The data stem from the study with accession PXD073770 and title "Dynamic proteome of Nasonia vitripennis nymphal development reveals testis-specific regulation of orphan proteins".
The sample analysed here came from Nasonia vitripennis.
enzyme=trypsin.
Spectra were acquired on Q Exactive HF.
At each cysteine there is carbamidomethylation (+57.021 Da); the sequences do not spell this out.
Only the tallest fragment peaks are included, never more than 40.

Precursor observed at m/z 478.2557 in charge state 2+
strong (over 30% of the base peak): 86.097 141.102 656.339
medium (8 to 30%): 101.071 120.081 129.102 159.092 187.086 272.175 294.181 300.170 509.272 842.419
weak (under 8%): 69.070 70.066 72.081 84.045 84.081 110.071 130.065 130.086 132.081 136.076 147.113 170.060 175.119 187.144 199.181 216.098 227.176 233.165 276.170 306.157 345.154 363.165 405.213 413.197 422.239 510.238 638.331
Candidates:
1) IWFSQFK: 99%
Elemental formula: C49H66N10O10
Protein: EndoU domain-containing protein (100123127, A0A7M7TAS4)
Taxon: Nasonia vitripennis
Order not fixed by the main ion series: none
Peak annotations: 84.045 imm(Q-NH3); 84.081 imm(K-NH3); 86.097 imm(L/I); 101.071 imm(Q); 120.081 imm(F); 129.102 y1-H2O; 130.086 y1-NH3; 147.113 y1; 159.092 imm(W); 216.098 int. SQ; 272.175 a2; 276.170 y2-H2O; 294.181 y2; 300.170 b2; 345.154 int. FSQ-H2O; 363.165 int. FSQ; 405.213 y3-NH3; 413.197 y6-NH3^2; 422.239 y3; 509.272 y4; 638.331 y5-H2O; 656.339 y5; 842.419 y6